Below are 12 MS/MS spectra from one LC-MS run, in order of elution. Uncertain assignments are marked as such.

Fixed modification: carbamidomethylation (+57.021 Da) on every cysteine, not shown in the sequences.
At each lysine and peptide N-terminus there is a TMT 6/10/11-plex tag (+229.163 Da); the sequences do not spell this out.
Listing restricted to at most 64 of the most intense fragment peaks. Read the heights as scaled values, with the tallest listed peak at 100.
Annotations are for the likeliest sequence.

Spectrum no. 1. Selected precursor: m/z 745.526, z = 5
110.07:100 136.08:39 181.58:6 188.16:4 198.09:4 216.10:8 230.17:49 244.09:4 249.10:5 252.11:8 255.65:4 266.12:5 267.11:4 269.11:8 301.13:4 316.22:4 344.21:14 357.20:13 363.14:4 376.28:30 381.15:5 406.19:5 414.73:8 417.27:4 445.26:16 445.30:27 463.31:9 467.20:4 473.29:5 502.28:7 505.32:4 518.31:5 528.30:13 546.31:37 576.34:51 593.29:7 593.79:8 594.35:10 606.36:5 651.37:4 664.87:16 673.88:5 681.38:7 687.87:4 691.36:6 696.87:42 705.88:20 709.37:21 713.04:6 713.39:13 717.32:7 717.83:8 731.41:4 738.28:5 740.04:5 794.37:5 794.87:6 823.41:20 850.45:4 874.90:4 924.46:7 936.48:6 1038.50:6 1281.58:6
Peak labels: 376.28 y1; 406.19 y4++; 344.21 b1; 445.26 b2; 546.31 b3; 709.37 b4; 823.41 b5; 924.46 b6; 1038.50 b7; 1281.58 b9; 445.30 y2-H3PO4; 576.34 y3-H3PO4; 713.39 y4-H3PO4; 357.20 y4-H3PO4++; 850.45 y5-H3PO4; 794.37 y11-H3PO4++; 528.30 b3-H2O; 691.36 b4-H2O; 316.22 a1; 417.27 a2; 518.31 a3; 681.38 a4; 198.09 NT-H2O internal; 216.10 NT internal; 244.09 NE internal; 249.10 EH-H2O internal; 252.11 HN internal; 266.12 HQ internal; 267.11 EH internal; 269.11 HM internal; 301.13 YH internal; 363.14 NEH-H2O internal; 381.15 NEH internal; 467.20 HNTN internal; 110.07 Imm-H; 136.08 Imm-Y; 230.17 tag ion; 794.87 y11-H3PO4++ iso1
Peptide candidates: {"NTTYNTNNEHNTNQYHQDNENHHMS[Phospho]K": "very strong"}
Theoretical neutral mass: 3722.5960 Da; Bonds covered: 10 of 25; Protein match: TFIIS central domain-containing protein, putative (PF3D7_1127800, Q8II85); Taxon: Plasmodium falciparum; Residues the ladder does not order: N8-E9, H10-H22, H23-S25

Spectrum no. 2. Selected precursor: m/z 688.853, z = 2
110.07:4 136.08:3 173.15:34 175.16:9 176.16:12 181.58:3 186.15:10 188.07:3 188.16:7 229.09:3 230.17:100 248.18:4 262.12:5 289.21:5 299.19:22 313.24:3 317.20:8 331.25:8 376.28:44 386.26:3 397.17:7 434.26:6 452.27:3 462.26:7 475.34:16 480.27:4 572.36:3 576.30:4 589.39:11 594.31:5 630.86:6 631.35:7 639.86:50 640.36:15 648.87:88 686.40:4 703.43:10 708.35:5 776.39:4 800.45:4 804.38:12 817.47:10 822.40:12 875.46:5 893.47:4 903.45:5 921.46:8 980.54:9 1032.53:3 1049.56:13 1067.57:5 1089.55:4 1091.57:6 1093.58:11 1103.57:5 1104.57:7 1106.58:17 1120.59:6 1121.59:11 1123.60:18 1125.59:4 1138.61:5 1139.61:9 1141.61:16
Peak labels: 376.28 y1; 475.34 y2; 589.39 y3; 703.43 y4; 817.47 y5; 980.54 y6; 397.17 b1; 572.36 y3-NH3; 686.40 y4-NH3; 800.45 y5-NH3; 462.26 b2-H3PO4; 576.30 b3-H3PO4; 804.38 b5-H3PO4; 903.45 b6-H3PO4; 639.86 parent-H3PO4++; 136.08 Imm-Y; 230.17 tag ion
Peptide candidates: {"S[Phospho]YNNNVK": "very strong"}
Theoretical neutral mass: 1375.6903 Da; Bonds covered: 6 of 6; Protein match: Serine/threonine protein kinase (PF3D7_1443000, Q8IL41); Taxon: Plasmodium falciparum; Residues the ladder does not order: none

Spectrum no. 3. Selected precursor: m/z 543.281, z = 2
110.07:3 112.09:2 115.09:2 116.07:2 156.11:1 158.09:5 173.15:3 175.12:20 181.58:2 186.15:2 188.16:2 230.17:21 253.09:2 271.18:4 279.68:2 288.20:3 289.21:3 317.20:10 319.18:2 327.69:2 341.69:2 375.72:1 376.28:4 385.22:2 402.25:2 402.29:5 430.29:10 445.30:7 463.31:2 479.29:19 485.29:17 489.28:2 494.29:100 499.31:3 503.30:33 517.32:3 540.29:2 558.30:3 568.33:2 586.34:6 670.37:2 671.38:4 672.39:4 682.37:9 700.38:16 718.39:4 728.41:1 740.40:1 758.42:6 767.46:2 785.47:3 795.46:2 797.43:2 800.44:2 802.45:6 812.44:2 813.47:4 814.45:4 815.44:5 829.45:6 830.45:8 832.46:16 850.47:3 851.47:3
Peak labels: 175.12 y1; 288.20 y2; 402.25 y3; 489.28 y4; 317.20 b1; 430.29 b2; 158.09 y1-NH3; 271.18 y2-NH3; 385.22 y3-NH3; 558.30 y5-H3PO4; 671.38 y6-H3PO4; 499.31 b3-H3PO4; 586.34 b4-H3PO4; 700.38 b5-H3PO4; 813.47 b6-H3PO4; 289.21 a1; 402.29 a2; 494.29 parent-H3PO4++; 112.09 Imm-R-NH3; 230.17 tag ion
Peptide candidates: {"SIS[Phospho]SNLR": "weak", "SISS[Phospho]NLR": "weak"}
Protein match: diphosphoinositol-pentakisphosphate 1-kinase (PF3D7_1430300, Q8ILG1); Taxon: Plasmodium falciparum

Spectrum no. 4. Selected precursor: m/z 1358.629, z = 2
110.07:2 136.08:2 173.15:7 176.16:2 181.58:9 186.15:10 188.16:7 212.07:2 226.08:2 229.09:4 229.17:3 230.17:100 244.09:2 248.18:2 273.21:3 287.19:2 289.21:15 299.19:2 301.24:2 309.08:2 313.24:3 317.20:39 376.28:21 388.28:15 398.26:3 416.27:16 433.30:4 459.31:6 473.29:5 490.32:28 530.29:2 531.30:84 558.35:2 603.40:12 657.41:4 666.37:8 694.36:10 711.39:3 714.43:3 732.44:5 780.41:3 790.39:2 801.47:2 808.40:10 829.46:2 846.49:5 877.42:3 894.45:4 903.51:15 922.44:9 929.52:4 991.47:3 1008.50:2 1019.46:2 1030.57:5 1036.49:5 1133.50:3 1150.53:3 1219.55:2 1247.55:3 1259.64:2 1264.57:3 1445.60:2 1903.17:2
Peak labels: 376.28 y1; 490.32 y2; 603.40 y3; 732.44 y4; 846.49 y5; 317.20 b1; 416.27 b2; 531.30 b3; 694.36 b4; 808.40 b5; 922.44 b6; 1036.49 b7; 1150.53 b8; 1264.57 b9; 473.29 y2-NH3; 714.43 y4-H2O; 829.46 y5-NH3; 929.52 y6-CH4SO; 1030.57 y7-CH4SO; 1259.64 y9-CH4SO; 398.26 b2-H2O; 790.39 b5-H2O; 1019.46 b7-NH3; 1133.50 b8-NH3; 1247.55 b9-NH3; 289.21 a1; 388.28 a2; 666.37 a4; 780.41 a5; 894.45 a6; 1008.50 a7; 226.08 NE-H2O internal; 229.09 NN internal; 244.09 NE internal; 136.08 Imm-Y; 230.17 tag ion
Peptide candidates: {"SVDYNNNNNENDTM[Oxidation]NEINK": "very strong"}
Theoretical neutral mass: 2715.2448 Da; Bonds covered: 14 of 18; Protein match: Methionine aminopeptidase 1b (METAP1b, Q8IJP2); Taxon: Plasmodium falciparum; Residues the ladder does not order: E10-M14

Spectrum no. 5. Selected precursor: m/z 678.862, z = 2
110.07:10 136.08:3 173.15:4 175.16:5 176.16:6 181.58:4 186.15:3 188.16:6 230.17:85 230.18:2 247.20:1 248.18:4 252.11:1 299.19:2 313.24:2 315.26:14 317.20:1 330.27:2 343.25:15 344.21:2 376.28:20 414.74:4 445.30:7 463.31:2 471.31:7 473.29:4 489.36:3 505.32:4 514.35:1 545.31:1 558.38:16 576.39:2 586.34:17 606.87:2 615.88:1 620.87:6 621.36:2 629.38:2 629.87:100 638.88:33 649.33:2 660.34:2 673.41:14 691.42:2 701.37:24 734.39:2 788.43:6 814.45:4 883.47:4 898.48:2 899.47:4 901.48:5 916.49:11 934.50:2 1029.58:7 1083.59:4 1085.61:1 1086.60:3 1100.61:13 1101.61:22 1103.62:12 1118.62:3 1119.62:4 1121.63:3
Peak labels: 376.28 y1; 343.25 b1; 471.31 b2; 586.34 b3; 701.37 b4; 814.45 b5; 445.30 y2-H3PO4; 558.38 y3-H3PO4; 673.41 y4-H3PO4; 788.43 y5-H3PO4; 916.49 y6-H3PO4; 883.47 b6-H3PO4; 315.26 a1; 629.87 parent-H3PO4++; 230.17 tag ion
Peptide candidates: {"IQDDIS[Phospho]K": "very strong"}
Theoretical neutral mass: 1355.7103 Da; Bonds covered: 6 of 6; Protein match: Rhoptry protein (PF3D7_1466900, Q8IKG8); Taxon: Plasmodium falciparum; Residues the ladder does not order: none

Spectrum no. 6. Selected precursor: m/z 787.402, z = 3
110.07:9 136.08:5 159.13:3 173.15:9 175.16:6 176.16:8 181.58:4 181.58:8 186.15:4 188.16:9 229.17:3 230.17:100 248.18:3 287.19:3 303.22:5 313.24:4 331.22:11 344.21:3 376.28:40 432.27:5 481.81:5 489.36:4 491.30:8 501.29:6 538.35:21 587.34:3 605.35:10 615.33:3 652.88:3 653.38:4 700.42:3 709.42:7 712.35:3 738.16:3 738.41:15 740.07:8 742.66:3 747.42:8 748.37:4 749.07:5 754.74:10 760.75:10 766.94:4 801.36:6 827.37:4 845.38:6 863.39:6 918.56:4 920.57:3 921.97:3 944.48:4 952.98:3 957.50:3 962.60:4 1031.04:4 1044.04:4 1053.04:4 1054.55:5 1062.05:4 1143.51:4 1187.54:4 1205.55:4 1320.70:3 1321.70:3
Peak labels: 376.28 y1; 491.30 y2; 605.35 y3; 962.60 y4; 481.81 y4++; 538.35 y5++; 652.88 y7++; 709.42 y8++; 766.94 y9++; 331.22 b1; 432.27 b2; 587.34 y3-H2O; 700.42 y8-H2O++; 501.29 b3-H3PO4; 615.33 b4-H3PO4; 845.38 b6-H3PO4; 1187.54 b9-H3PO4; 303.22 a1; 754.74 parent-H3PO4+++; 230.17 tag ion; 653.38 y7++ iso1
Peptide candidates: {"TTS[Phospho]NDDINDIKNDK": "strong"}
Theoretical neutral mass: 2359.1877 Da; Bonds covered: 10 of 13; Protein match: Basal complex protein BCP1 (PF3D7_1436200, Q8ILA2); Taxon: Plasmodium falciparum; Residues the ladder does not order: S3-D5, N8-D9

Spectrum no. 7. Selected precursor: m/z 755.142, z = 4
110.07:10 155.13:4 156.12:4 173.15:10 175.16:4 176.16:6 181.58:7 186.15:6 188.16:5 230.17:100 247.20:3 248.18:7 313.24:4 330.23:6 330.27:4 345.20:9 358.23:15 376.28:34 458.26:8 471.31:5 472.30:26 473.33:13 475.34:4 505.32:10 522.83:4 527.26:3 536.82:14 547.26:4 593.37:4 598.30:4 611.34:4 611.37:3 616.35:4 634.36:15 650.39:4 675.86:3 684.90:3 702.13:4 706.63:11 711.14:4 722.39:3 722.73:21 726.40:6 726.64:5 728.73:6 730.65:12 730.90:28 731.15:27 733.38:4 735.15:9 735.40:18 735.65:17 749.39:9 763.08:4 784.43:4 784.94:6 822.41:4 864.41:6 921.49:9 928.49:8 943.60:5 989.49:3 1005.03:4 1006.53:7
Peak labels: 376.28 y1; 505.32 y2; 634.36 y3; 749.39 y4; 864.41 y5; 611.34 y6++; 675.86 y7++; 358.23 b1; 471.31 b2; 943.60 b4; 472.30 b4++; 536.82 b5++; 593.37 b6++; 650.39 b7++; 616.35 y3-H2O; 684.90 b8-H3PO4++; 330.23 a1; 730.65 parent-H3PO4++++; 230.17 tag ion; 730.90 parent-H3PO4++++ iso1; 731.15 parent-H3PO4++++ iso2
Peptide candidates: {"QLKDEINS[Phospho]SNEKDDEEK": "moderate", "QLKDEINSS[Phospho]NEKDDEEK": "very weak"}
Protein match: Serine/threonine-protein phosphatase (PF3D7_1018200, C6S3C9); Taxon: Plasmodium falciparum

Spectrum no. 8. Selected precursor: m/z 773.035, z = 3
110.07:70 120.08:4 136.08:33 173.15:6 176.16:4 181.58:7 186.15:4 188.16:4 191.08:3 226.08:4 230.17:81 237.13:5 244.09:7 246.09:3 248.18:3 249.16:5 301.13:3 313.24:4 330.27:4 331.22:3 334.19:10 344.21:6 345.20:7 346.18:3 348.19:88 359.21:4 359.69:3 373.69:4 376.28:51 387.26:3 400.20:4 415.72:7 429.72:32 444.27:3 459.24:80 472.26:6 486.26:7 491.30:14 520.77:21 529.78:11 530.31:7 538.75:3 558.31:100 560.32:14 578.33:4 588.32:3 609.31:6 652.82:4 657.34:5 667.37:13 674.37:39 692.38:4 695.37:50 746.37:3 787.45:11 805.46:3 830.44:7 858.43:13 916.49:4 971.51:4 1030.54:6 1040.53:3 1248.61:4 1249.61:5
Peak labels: 376.28 y1; 491.30 y2; 344.21 b1; 459.24 b2; 558.31 b3; 695.37 b4; 348.19 b4++; 858.43 b5; 429.72 b5++; 971.51 b6; 486.26 b6++; 529.78 b7++; 560.32 y3-H3PO4; 674.37 y4-H3PO4; 787.45 y5-H3PO4; 916.49 y6-H3PO4; 1030.54 y7-H3PO4; 1248.61 y9-H3PO4; 1040.53 b7-H2O; 520.77 b7-H2O++; 530.31 a3; 667.37 a4; 830.44 a5; 226.08 NE-H2O internal; 237.13 VH internal; 244.09 NE internal; 246.09 MN internal; 301.13 HY internal; 400.20 VHY internal; 110.07 Imm-H; 136.08 Imm-Y; 230.17 tag ion; 1249.61 y9-H3PO4 iso1
Peptide candidates: {"NDVHYISMNEINS[Phospho]DK": "weak", "NDVHYIS[Phospho]MNEINSDK": "weak"}
Protein match: Serine/threonine-protein phosphatase (PF3D7_1018200, C6S3C9); Taxon: Plasmodium falciparum

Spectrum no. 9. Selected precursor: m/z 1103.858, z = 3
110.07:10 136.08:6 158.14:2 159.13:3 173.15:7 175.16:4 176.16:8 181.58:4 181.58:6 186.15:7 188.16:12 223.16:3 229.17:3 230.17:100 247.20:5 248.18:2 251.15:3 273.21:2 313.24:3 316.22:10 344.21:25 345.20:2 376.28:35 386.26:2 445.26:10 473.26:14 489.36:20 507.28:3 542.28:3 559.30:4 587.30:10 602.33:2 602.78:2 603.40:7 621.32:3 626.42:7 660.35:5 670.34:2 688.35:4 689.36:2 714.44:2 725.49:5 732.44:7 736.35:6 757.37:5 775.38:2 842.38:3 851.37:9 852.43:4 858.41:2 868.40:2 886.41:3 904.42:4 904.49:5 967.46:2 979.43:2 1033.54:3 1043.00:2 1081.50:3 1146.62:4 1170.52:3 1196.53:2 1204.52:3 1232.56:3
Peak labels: 376.28 y1; 489.36 y2; 603.40 y3; 732.44 y4; 904.49 y6; 1033.54 y7; 1146.62 y8; 344.21 b1; 473.26 b2; 587.30 b3; 688.35 b4; 775.38 b5; 904.42 b6; 1232.56 b9; 714.44 y4-H2O; 670.34 b4-H2O; 757.37 b5-H2O; 886.41 b6-H2O; 316.22 a1; 445.26 a2; 559.30 a3; 660.35 a4; 602.33 KED internal; 136.08 Imm-Y; 230.17 tag ion
Peptide candidates: {"NENTSEVNDY[Phospho]SKEDIEGDENLK": "weak", "NENTSEVNDYS[Phospho]KEDIEGDENLK": "weak"}
Protein match: CUGBP Elav-like family member 1 (PF3D7_1359400, Q8IDB7); Taxon: Plasmodium falciparum

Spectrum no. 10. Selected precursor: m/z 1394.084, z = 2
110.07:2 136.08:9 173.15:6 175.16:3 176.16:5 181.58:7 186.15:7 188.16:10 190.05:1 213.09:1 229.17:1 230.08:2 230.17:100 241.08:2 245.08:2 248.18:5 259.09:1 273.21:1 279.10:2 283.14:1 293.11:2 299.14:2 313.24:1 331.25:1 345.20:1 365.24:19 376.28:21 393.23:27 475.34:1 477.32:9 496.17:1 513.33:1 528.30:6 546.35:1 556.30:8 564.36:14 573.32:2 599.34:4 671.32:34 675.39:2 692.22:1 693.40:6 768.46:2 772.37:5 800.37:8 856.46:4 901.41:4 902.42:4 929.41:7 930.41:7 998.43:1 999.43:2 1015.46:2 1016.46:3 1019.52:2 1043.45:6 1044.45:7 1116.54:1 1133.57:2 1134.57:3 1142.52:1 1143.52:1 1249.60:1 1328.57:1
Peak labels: 376.28 y1; 477.32 y2; 564.36 y3; 693.40 y4; 856.46 y5; 1019.52 y6; 1133.57 y7; 393.23 b1; 556.30 b2; 671.32 b3; 800.37 b4; 929.41 b5; 1043.45 b6; 1142.52 b7; 546.35 y3-H2O; 675.39 y4-H2O; 1116.54 y7-NH3; 365.24 a1; 528.30 a2; 772.37 a4; 901.41 a5; 1015.46 a6; 230.08 DN internal; 241.08 EE-H2O internal; 245.08 DE internal; 259.09 EE internal; 279.10 YD internal; 293.11 YE internal; 136.08 Imm-Y; 230.17 tag ion; 902.42 a5 iso1; 930.41 b5 iso1; 1016.46 a6 iso1; 1044.45 b6 iso1; 1134.57 y7 iso1; 1143.52 b7 iso1
Peptide candidates: {"YYDEENVS[Phospho]DDDNYYESTK": "very strong"}
Theoretical neutral mass: 2786.1526 Da; Bonds covered: 14 of 17; Protein match: Pre-mRNA-splicing helicase BRR2, putative (PF3D7_0422500, Q8IFP1); Taxon: Plasmodium falciparum; Residues the ladder does not order: S8-D11

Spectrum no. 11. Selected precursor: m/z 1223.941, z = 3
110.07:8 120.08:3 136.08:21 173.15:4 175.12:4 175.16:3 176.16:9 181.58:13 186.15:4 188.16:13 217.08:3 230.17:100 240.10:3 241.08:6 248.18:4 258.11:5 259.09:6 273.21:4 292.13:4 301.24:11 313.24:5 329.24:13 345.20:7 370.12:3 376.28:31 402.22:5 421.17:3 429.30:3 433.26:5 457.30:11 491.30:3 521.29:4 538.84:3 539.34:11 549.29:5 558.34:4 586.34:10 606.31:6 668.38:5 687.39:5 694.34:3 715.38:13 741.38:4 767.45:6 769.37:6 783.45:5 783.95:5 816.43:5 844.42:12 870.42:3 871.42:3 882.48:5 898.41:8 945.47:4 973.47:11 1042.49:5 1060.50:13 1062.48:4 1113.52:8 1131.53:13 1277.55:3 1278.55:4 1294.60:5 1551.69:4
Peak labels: 376.28 y1; 539.34 y2; 668.38 y3; 767.45 y4; 882.48 y5; 329.24 b1; 457.30 b2; 586.34 b3; 715.38 b4; 844.42 b5; 973.47 b6; 1060.50 b7; 1131.53 b8; 1294.60 b9; 1551.69 b11; 783.45 y10-H3PO4++; 945.47 y12-NH3++; 1042.49 b7-H2O; 1113.52 b8-H2O; 301.24 a1; 429.30 a2; 558.34 a3; 687.39 a4; 816.43 a5; 217.08 ES internal; 240.10 QE-H2O internal; 241.08 EE-H2O internal; 258.11 QE internal; 259.09 EE internal; 292.13 YQ internal; 421.17 YQE internal; 136.08 Imm-Y; 230.17 tag ion; 783.95 y10-H3PO4++ iso1
Peptide candidates: {"VQEEEESAYQEIVQDGS[Phospho]VTKDVEYK": "moderate", "VQEEEESAYQEIVQDGSVT[Phospho]KDVEYK": "very weak"}
Protein match: Antigen 332, DBL-like protein (PF3D7_1149000, Q8IHN4); Taxon: Plasmodium falciparum

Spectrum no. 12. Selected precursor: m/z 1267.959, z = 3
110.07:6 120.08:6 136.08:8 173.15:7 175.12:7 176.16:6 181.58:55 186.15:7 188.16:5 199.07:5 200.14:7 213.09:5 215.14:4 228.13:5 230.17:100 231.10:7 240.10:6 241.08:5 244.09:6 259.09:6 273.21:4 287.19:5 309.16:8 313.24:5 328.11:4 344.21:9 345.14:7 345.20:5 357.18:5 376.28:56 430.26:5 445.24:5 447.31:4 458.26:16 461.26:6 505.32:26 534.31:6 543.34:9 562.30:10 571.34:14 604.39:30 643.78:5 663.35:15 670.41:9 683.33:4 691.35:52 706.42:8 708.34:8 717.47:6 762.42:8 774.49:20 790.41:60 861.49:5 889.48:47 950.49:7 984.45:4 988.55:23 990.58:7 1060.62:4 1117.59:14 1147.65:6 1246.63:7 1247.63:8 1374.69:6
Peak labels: 376.28 y1; 505.32 y2; 604.39 y3; 717.47 y4; 774.49 y5; 1060.62 y8; 1147.65 y9; 287.19 b1; 461.26 b3; 562.30 b4; 691.35 b5; 790.41 b6; 889.48 b7; 988.55 b8; 1117.59 b9; 1246.63 b10; 1374.69 b11; 534.31 a4; 663.35 a5; 762.42 a6; 861.49 a7; 200.14 NL-CO internal; 213.09 TE-H2O internal; 228.13 NL internal; 231.10 TE internal; 241.08 EE-H2O internal; 244.09 EN internal; 259.09 EE internal; 345.14 TEN internal; 357.18 ENL internal; 230.17 tag ion; 1247.63 b10 iso1
Peptide candidates: {"GSSTEVVVEEQGS[Phospho]VTENLLEEESASQGIVEK": "weak", "GSSTEVVVEEQGSVT[Phospho]ENLLEEESASQGIVEK": "very weak", "GSSTEVVVEEQGSVTENLLEEES[Phospho]ASQGIVEK": "very weak"}
Protein match: Antigen 332, DBL-like protein (PF3D7_1149000, Q8IHN4); Taxon: Plasmodium falciparum

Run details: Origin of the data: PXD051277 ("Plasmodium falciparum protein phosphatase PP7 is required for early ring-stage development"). In terms of species, the sample is from Plasmodium falciparum 3D7. Experimental condition: strain: 3D7 DiCre PP7-HA:loxP; material: schizonts (saponin-lysed parasite pellet); medium: RPMI 1640 with Albumax II in human erythrocytes; extract: SMOAC phosphopeptide enrichment, basic reversed-phase fractionation; tmt channels: vehicle (DMSO) vs rapamycin-induced PP7 disruption, 5 each; fraction: fraction 4. The digesting enzyme was trypsin. Run on Orbitrap Eclipse, fragmented with HCD.